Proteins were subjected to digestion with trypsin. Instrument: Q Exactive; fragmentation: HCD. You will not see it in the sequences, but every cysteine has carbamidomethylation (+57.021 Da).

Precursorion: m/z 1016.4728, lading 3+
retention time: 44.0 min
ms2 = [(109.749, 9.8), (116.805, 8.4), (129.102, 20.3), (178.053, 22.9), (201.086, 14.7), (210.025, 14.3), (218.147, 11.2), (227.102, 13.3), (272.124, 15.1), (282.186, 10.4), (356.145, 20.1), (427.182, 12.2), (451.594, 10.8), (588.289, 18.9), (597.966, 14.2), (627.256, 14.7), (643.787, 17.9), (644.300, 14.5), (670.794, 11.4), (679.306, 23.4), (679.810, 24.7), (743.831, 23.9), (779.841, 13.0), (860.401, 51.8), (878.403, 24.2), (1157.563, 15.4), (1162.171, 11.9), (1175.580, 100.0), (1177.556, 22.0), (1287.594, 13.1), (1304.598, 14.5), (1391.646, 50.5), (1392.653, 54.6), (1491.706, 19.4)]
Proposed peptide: TN(deam)GETEKVPEEAAEAVSEPTVTETAEEAK
P(correct): 0.85
Elemental formula: C126H203N31O56
Explained intensity: 79%
Cleavages seen: 9 of 28
Measured neutral mass: 3046.397 Da
Residues whose order the peaks leave open: T1-V8, P9-A12, A15-V16, P19-V21, T22-E27, A28-K29
Identified fragments:
y1-H2O	129.102
internal EA	201.086
y2	218.147
internal PE	227.102
internal EAA	272.124
internal PEE	356.145
internal PEEA	427.182
y11^2+	588.289
internal PEEAAE	627.256
b12^2+	643.787
y12-NH3^2+	644.300
b13-NH3^2+	670.794
b13^2+	679.306
b13^2+ iso1	679.810
b14^2+	743.831
b8	860.401
y8	878.403
y11-H2O	1157.563
y11	1175.580
y12-NH3	1287.594
y12	1304.598
y13	1391.646
y13 iso1	1392.653